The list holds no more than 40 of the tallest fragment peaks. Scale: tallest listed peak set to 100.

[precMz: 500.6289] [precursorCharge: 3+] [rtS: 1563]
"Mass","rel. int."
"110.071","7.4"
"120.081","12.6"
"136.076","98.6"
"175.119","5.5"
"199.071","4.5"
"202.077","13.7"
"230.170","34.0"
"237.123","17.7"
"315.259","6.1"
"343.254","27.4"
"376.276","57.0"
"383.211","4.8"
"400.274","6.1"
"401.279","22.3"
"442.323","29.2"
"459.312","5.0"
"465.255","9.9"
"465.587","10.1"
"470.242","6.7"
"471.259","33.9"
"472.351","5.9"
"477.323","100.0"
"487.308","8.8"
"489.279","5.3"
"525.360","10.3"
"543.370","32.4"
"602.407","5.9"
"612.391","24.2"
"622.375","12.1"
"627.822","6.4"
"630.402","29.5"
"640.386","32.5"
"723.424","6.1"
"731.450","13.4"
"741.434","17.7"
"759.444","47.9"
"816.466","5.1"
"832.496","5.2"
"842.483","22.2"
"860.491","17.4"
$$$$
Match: (tmt)-LVTSETYTK(tmt), almost certain
Monoisotopic mass: 1498.8649 Da; Explained intensity: 77%; Cleavages seen: 8 of 8; Precursor neutral mass: 1498.865 Da; Cleavage: one end was not made by the enzyme; Residues the ladder does not order: none
What each peak is:
ion	m/z
immonium Y	136.08
whole tag	230.17
a(1)	315.26
b(1)	343.25
y(1)	376.28
b(2)	442.32
y(2)-H2O	459.31
y(2)	477.32
b(3)-H2O	525.36
b(3)	543.37
a(4)	602.41
b(4)-H2O	612.39
y(3)-H2O	622.38
b(4)	630.40
y(3)	640.39
y(4)-H2O	723.42
a(5)	731.45
y(4)	741.43
b(5)	759.44
a(6)	832.50
b(6)-H2O	842.48
b(6)	860.49

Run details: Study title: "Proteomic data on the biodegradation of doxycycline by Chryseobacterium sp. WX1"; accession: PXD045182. This sample is of Chryseobacterium sp. P567 origin. Experimental condition: strain: WX1; material: cells; time: 24 h; medium: doxycycline degradation medium. Digestion: trypsin. How were the spectra acquired? On Orbitrap Exploris 480, using HCD.